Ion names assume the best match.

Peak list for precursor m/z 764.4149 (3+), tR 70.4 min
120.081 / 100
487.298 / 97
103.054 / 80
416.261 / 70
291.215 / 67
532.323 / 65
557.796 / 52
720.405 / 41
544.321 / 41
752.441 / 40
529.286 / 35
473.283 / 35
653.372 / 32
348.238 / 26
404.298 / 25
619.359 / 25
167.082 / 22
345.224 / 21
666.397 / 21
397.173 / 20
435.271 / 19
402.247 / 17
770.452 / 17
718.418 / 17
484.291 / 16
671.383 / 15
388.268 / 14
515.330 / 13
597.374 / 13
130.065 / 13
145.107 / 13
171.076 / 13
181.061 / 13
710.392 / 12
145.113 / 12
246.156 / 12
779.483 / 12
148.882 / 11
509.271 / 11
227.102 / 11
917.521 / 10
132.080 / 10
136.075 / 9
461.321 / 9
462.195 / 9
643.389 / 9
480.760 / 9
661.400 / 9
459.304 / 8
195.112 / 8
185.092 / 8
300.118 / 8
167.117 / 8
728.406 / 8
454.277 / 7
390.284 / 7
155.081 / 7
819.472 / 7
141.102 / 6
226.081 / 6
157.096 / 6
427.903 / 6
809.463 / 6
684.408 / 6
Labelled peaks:
291.22 y1
404.30 y2
661.40 y4
480.76 y7++
529.29 y8++
402.25 b3
473.28 b4
544.32 b5
728.41 b7
515.33 y3-NH3
643.39 y4-H2O
710.39 b7-H2O
809.46 b8-H2O
300.12 int(PSD)
397.17 int(PPSD)
120.08 immonium F
Hits:
1. [+144.1021]-GTVAAPSVFIFPPSDEQLK[+144.1021] - 0.90
From protein: Immunoglobulin kappa light chain (P0DOX7) | Location: 108-126 | Organism: Homo sapiens | Precursor neutral mass: 2290.223 Da

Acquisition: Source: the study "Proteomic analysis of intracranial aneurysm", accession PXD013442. This one is from Homo sapiens. The sample: material: brain vessel tissue; groups in itraq mix: control and three intracranial aneurysm subgroups (pooled). Proteins were cut into peptides with trypsin. Data were collected with HCD fragmentation on LTQ Orbitrap.